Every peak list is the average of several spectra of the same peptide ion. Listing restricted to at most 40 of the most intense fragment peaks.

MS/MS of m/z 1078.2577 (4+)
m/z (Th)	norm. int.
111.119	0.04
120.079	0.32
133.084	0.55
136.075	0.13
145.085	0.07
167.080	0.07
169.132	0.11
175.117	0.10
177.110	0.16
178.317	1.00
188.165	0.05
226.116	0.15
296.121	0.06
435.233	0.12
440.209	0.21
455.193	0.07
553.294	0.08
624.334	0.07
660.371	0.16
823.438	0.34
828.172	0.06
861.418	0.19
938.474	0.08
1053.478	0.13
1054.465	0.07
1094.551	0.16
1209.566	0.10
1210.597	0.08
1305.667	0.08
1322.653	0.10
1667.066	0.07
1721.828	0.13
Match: PQVDIAEDNAFFPSEYSLSQYTSPVSDLDGVDYPKPYR
Match confidence: very likely, 90%
Modified residues: none; Elemental formula: C195H281N45O66; Calculated monoisotopic mass: 4309.0015 Da; Bonds covered: 14 of 37; Residues whose order the peaks leave open: P1-Q2, V3-D4, E7-D8, N9-A10, F11-D27, G30-V31, P34-K35, P36-Y37
Assignments: 120.08 [imm. F], 136.08 [imm. Y], 175.12 [y1], 226.12 [b2], 435.23 [y3], 440.21 [b4], 553.29 [b5], 624.33 [b6], 660.37 [y5], 823.44 [y6], 938.47 [y7], 1053.48 [b10], 1054.47 [b10 M+1], 1094.55 [y9], 1209.57 [y10], 1305.67 [y11-NH3], 1322.65 [y11], 1721.83 [y30^2]

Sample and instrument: In terms of species, the sample is from Escherichia coli. How were the ions fragmented? By HCD.